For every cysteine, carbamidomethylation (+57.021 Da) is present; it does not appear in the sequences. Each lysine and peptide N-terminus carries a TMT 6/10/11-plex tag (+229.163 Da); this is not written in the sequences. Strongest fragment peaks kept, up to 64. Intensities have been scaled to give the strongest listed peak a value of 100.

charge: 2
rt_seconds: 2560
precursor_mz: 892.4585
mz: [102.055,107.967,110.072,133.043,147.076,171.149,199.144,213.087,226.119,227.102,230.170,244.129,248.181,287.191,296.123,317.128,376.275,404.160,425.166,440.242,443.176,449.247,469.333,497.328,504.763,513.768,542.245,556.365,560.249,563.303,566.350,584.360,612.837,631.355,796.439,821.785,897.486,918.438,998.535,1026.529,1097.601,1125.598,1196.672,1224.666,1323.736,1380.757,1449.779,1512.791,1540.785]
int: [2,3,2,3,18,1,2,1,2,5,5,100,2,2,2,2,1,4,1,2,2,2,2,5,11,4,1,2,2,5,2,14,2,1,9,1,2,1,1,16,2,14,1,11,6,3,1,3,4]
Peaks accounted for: 244.129 [y2], 147.076 [y1], 1026.529 [b8], 584.360 [b4], 1125.598 [b9], 1224.666 [b10], 796.439 [b6], 1323.736 [b11], 497.328 [b3], 230.170 [whole tag], 227.102 [y2-NH3], 404.160 [y3], 1540.785 [b13], 133.043 [imm(C(cam))], 1380.757 [b12], 1512.791 [a13], 897.486 [b7], 443.176 [internal-PDTE], 1097.601 [a9], 199.144 [internal-VV], 556.365 [a4], 102.055 [imm(E)], 469.333 [a3], 317.128 [internal-VGC], 566.350 [b4-H2O], 287.191 [b1], 226.119 [y2-H2O], 560.249 [y5], 1196.672 [a10], 998.535 [a8], 213.087 [internal-PD], 171.149 [internal-VV-CO], 542.245 [internal-PDTEV]
Interpretation: GPLSPDTEVVVGCPQ
Match confidence: firm, 99%
Modified residues: only the fixed ones; Chemical formula: C74[13C]4H127N18[15N]O26S; Calculated monoisotopic mass: 1782.9025 Da; Mass error: -0.0 ppm; Measured neutral mass: 1782.902 Da

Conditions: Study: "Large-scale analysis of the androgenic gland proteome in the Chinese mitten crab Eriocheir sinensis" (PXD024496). The sample originates from Eriocheir sinensis. Proteome profiling of the androgenic gland of the Chinese mitten crab, part of a genome project that combined multiple omics to study sexual development. Androgenic gland samples from three crabs were analysed with no experimental groups. Sample details: material: androgenic gland. The proteins were cleaved with trypsin. The fragmentation method was HCD, and the measurements were made on Q Exactive HF.